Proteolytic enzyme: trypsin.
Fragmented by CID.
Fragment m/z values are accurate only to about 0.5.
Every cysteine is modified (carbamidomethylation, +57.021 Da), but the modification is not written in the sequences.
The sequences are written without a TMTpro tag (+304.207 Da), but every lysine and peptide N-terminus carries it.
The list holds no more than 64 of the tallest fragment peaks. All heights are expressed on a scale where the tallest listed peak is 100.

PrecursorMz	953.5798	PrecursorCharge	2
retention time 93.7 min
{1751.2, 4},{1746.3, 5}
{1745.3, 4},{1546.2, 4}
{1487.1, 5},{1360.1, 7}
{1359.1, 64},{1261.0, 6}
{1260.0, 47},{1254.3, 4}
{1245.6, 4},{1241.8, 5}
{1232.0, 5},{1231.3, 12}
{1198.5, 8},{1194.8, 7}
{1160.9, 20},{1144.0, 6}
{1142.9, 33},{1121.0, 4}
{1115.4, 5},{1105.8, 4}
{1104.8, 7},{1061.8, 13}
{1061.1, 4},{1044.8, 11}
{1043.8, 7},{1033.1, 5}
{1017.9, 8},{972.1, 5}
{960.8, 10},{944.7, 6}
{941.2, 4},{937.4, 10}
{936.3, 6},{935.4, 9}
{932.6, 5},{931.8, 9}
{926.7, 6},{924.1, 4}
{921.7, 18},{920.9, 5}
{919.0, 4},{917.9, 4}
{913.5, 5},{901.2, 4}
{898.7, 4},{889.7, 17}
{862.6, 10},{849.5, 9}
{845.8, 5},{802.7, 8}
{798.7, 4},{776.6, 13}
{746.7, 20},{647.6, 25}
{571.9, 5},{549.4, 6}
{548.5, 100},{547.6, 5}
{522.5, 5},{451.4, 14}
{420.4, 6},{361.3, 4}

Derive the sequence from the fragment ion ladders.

The neutral mass calculated from the precursor m/z 953.5798 and charge 2+ is 1905.145 Da.

We read the y series from the C-terminus, starting from water plus a proton (19.018):
y1 451.4: +432.4 = K(+304.21)
y2 548.5: +97.1 = P
y4 746.7: +198.2 = a gap that may be P + T, or V + V (this step gives no order)
y5 845.8: +99.1 = V
y7 1017.9: +172.1 = a gap that may be A + T, or D + G (this step gives no order)
y9 1260.0: +242.1 = a gap that may be E + L/I, or N + Q (this step gives no order)
y11 1487.1: +227.1 = a gap that may be A + R, or L/I + N, or Q + V (this step gives no order)
MH+ - last y ion: 419.1 = D with the terminal +304.21

b ions in order from the N-terminus, measured from a proton (1.007):
b1 420.4: +419.4 = D with the terminal +304.21
b? 776.6: +356.2 = a stretch that the mass alone does not identify
b? 889.7: +113.1 = L/I
b? 960.8: +71.1 = A
b? 1061.8: +101.0 = T
b? 1160.9: +99.1 = V
b? 1359.1: +198.2 = a gap that may be P + T, or V + V (this step gives no order)
From the final b ion to the full peptide (MH+, water subtracted): 529.0 = a gap that may be K(+304.21) + P (this step gives no order)

Joining the ladders at b 776.6 and y 1260.0: 129.4 = E

These steps get as far as D[227.1 Da]ELATV[198.2 Da]PK, leaving the gaps open. L stands for leucine or isoleucine, which have the same mass.

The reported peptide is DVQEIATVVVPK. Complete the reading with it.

The gap of 227.1 is VQ, calculated 227.127.
The gap of 198.2 is VV, calculated 198.137.
The peptide's calculated mass is 1905.143 Da.

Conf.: 99%
Peaks accounted for: b1+ (420.4); y1+ (451.4); y2+ (548.5); y2+ 13C (549.4); b3+ or y3+ (647.6); y4+ (746.7); b4+ (776.6); y5+ (845.8); b5+ (889.7); prec-H2O++ (944.7); b6+ (960.8); y7+ (1017.9); b7-H2O+ (1043.8); b7-NH3+ (1044.8); b7+ (1061.8); b8-H2O+ (1142.9); b8-H2O+ 13C (1144.0); b8+ (1160.9); a9+ (1232.0); y9+ (1260.0); y9+ 13C (1261.0); b10+ (1359.1); b10+ 13C (1360.1); y11+ (1487.1)